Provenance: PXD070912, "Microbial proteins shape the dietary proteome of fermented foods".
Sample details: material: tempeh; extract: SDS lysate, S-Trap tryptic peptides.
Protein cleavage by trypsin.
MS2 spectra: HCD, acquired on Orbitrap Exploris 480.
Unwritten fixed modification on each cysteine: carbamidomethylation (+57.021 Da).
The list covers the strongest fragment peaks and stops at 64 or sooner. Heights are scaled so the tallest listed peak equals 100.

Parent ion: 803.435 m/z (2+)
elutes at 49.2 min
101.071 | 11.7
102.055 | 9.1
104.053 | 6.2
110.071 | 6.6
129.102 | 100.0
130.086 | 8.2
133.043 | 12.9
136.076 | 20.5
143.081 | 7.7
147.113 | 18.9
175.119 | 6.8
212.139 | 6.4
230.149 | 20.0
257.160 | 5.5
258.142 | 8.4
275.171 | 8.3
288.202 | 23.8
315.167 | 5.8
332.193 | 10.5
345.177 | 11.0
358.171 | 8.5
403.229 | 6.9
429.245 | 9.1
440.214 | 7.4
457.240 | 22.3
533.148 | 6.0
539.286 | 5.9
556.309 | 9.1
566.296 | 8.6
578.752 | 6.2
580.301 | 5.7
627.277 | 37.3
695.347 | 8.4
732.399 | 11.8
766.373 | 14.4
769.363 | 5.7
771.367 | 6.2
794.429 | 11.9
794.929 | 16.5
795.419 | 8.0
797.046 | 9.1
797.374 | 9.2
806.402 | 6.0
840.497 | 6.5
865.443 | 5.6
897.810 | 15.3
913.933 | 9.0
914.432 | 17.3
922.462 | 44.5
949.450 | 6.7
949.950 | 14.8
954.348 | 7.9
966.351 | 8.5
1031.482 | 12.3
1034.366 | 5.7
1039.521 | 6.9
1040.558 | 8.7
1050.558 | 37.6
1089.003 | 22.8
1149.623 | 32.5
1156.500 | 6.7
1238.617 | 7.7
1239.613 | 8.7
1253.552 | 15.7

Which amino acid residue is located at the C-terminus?
K, that is, lysine.

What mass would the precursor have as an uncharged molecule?
Take the m/z, subtract 1.00728, multiply what remains by 2, and you get 1604.855 Da.

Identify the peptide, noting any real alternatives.
AATNVVKGVAEYAGQK (99%)

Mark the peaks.
129.102	y1-H2O
922.462	y9
1050.558	y10
1149.623	y11
457.240	b5
136.076	Y immonium
147.113	y1
794.929	parent-NH3++
766.373	y7
794.429	parent-H2O++
732.399	y14++
101.071	Q immonium
332.193	y3
102.055	E immonium
556.309	b6
429.245	a5
566.296	y5
358.171	b4
258.142	y2-NH3
275.171	y2
130.086	y1-NH3
143.081	b2
440.214	b5-NH3
403.229	y4
840.497	b9
539.286	b6-NH3
315.167	y3-NH3
865.443	y8
257.160	y2-H2O

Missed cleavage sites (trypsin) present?
The count is 1, after K7.

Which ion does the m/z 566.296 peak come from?
At m/z 566.296 the ion is y5, which denotes the last 5 residues (YAGQK), charge 1+.

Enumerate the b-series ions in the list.
b2, b4, b5, b6 and b9.

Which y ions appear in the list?
y1, y2, y3, y4, y5, y7, y8, y9, y10, y11 and y14.